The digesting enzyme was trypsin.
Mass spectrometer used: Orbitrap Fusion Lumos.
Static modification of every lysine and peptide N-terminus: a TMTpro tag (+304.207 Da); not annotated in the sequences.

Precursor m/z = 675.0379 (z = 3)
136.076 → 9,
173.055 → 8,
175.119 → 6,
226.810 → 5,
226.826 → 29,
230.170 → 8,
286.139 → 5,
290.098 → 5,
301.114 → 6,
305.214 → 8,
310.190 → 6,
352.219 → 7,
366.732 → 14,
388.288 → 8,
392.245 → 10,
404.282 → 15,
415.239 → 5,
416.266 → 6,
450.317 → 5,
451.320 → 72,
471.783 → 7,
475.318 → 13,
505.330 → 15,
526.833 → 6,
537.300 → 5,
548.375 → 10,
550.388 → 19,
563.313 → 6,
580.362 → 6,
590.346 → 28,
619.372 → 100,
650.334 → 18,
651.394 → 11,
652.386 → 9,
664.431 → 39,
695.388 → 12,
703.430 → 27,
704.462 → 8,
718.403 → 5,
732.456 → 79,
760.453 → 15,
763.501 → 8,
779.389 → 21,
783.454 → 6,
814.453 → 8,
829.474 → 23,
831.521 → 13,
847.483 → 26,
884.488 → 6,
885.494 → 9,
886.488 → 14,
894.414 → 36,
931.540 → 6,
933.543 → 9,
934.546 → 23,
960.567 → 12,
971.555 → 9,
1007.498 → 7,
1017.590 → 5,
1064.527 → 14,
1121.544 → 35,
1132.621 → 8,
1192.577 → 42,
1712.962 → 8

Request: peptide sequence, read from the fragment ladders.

The 3+ precursor ion, m/z 675.0379, has neutral mass 2022.092 Da.

y ions: C-terminus first, starting mass water plus a proton (19.018):
y1 175.119: +156.101 = R
y ion 563.313: +388.194 = a stretch of undetermined residues
y ion 779.389: +216.076 = a gap (could be C + L/I, or D + T, or E + S, in either order)
y ion 894.414: +115.025 = D
y ion 1007.498: +113.084 = L/I
y ion 1064.527: +57.029 = G
y ion 1121.544: +57.017 = G
y ion 1192.577: +71.033 = A
End of the y ladder to MH+: 830.52 = a stretch of undetermined residues

Here is the b series, read from the N-terminus and starting from a proton (1.007):
b1 392.245: +391.238 = S with the terminal +304.21
b2 505.330: +113.085 = L/I
b3 619.372: +114.042 = N
b4 732.456: +113.084 = L/I
b5 831.521: +99.065 = V

What the steps support is SLNLVAGGLD(216.076 Da)(388.194 Da)R; they leave the rest open. Mass does not tell L from I, so L stands for either.

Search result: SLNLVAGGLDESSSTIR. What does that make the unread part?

ES accounts for the 216.076 gap (calc. 216.075).
SSTI accounts for the 388.194 gap (calc. 388.196).
Whole peptide: calculated 2022.092 Da, measured 2022.092.

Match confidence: 0.99
Fragment assignments:
175.119: y1
286.139: int. GLD
305.214: cleaved tag
392.245: b1
505.330: b2
563.313: y5
619.372: b3
704.462: a4
732.456: b4
779.389: y7
831.521: b5
894.414: y8
1007.498: y9
1064.527: y10
1121.544: y11
1192.577: y12